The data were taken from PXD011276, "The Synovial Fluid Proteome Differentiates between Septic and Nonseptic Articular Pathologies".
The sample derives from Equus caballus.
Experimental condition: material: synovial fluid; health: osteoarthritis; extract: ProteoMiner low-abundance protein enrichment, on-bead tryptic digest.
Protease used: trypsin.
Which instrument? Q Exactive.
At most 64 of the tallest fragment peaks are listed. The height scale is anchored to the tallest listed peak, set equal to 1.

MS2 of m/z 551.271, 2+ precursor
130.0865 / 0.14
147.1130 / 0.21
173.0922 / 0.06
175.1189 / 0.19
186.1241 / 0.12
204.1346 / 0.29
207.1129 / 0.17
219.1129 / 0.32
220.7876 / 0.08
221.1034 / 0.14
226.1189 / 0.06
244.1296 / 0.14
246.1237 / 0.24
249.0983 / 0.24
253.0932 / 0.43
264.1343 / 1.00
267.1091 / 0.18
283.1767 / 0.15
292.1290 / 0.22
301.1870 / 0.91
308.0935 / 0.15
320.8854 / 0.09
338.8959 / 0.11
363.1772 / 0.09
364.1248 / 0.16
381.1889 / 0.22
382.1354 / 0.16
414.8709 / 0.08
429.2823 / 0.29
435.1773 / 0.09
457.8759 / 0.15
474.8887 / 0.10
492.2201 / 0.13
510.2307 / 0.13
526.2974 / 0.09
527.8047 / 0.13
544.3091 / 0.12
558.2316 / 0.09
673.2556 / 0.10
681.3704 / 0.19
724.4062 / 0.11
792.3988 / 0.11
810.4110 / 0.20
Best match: (+57.02)-SFEHDKPGK, likely, 75%
Neutral mass: 1100.527 Da
Interpreted peaks: 130.0865 (y1-NH3); 147.1130 (y1); 186.1241 (y2-H2O); 204.1346 (y2); 244.1296 (int(DK)); 249.0983 (int(EH-H2O)); 253.0932 (int(HD)); 264.1343 (a2); 267.1091 (int(EH)); 283.1767 (y3-H2O); 292.1290 (b2); 301.1870 (y3); 364.1248 (int(EHD-H2O)); 381.1889 (int(HDK)); 382.1354 (int(EHD)); 429.2823 (y4); 510.2307 (int(EHDK)); 526.2974 (y5-H2O); 544.3091 (y5); 558.2316 (b4); 673.2556 (b5); 681.3704 (y6); 792.3988 (y7-H2O); 810.4110 (y7)